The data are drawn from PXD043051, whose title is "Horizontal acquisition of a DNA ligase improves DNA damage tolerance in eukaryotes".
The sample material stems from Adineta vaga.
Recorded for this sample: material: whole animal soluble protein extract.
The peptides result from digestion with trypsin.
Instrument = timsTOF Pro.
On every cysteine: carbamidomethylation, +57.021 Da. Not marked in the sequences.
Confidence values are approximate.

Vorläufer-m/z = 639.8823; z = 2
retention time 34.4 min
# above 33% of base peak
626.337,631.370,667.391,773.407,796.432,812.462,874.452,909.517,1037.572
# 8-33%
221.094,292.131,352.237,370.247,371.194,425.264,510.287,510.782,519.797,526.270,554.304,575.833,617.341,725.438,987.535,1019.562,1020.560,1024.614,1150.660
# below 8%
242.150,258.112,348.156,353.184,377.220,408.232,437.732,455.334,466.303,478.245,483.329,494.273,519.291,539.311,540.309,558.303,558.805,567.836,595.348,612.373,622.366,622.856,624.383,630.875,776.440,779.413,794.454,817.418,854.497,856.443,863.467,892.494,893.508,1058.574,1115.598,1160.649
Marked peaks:
425.264 → y3 +HLR
554.304 → y4 +E
667.391 → y5 +L
796.432 → y6 +E
909.517 → y7 +L
1037.572 → y8 +Q
519.291 → y8²⁺
1150.660 → y9 +L
575.833 → y9²⁺
370.247 → b3 +KLQ
483.329 → b4 +L
612.373 → b5 +E
854.497 → b7 +LE
408.232 → y3-NH3
779.413 → y6-NH3
892.494 → y7-NH3
1019.562 → y8-H2O
1020.560 → y8-NH3
510.287 → y8-H2O²⁺
510.782 → y8-NH3²⁺
352.237 → b3-H2O
466.303 → b4-NH3
595.348 → b5-NH3
455.334 → a4
630.875 → prec-H2O²⁺
631.370 → prec-NH3²⁺
242.150 → int. LQ
353.184 → int. QLE-H2O
371.194 → int. QLE
Potential peptides:
1. KLQLELEHLR [0.99]
Molecular formula: C57H99N17O16
Precursor error: +3.5 ppm
Stretches of unproven order: H8-R10